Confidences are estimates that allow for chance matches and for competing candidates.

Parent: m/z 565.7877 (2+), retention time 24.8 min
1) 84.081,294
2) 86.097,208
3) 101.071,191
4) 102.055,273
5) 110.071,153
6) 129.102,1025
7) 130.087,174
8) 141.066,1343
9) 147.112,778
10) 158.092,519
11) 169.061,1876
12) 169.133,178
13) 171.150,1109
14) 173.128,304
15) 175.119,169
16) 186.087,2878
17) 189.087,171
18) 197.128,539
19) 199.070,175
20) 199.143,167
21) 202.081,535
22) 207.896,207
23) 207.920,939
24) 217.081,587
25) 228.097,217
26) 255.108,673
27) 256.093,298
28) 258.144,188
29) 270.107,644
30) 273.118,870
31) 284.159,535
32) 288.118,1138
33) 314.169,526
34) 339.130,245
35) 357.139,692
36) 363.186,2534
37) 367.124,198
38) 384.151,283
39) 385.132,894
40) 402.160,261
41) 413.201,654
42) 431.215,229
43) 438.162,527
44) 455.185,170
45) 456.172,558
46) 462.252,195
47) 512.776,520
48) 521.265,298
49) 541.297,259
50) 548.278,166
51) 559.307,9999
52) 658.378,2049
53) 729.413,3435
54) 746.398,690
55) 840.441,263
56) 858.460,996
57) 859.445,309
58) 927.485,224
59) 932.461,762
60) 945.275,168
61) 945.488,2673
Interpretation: ANSEAVPVSEK - 0.99
Modified residues: none
Precursor mass error: -0.6 ppm
Explained intensity: 80%
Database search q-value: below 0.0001
From protein: Transketolase (RAM_03330, A0A9R0NR95)
Position in protein: 169-179
Residues whose order the peaks leave open: A1-N2, S9-E10
Ion assignments:
* 84.08 = K-NH3 immonium
* 102.06 = E immonium
* 129.10 = y1-H2O
* 130.09 = y1-NH3
* 147.11 = y1
* 158.09 = a2
* 169.06 = b2-NH3
* 169.13 = int. VP-CO
* 186.09 = b2
* 189.09 = int. SE-CO
* 197.13 = int. VP
* 199.07 = int. SE-H2O
* 202.08 = int. NS
* 217.08 = int. SE
* 255.11 = b3-H2O
* 256.09 = b3-NH3
* 258.14 = y2-H2O
* 270.11 = int. SEA-H2O
* 273.12 = b3
* 284.16 = int. PVS
* 288.12 = int. SEA
* 363.19 = y3
* 384.15 = b4-H2O
* 385.13 = b4-NH3
* 402.16 = b4
* 413.20 = int. PVSE
* 455.19 = b5-H2O
* 456.17 = b5-NH3
* 462.25 = y4
* 521.27 = y10-H2O++
* 541.30 = y5-H2O
* 559.31 = y5
* 658.38 = y6
* 729.41 = y7
* 840.44 = y8-H2O
* 858.46 = y8
* 927.49 = y9-H2O
* 945.49 = y9

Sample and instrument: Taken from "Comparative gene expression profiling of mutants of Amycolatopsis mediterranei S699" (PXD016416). The biological source of the sample is Amycolatopsis mediterranei S699. Recorded for this sample: material: cells. The protease used was trypsin. Which instrument? Q Exactive.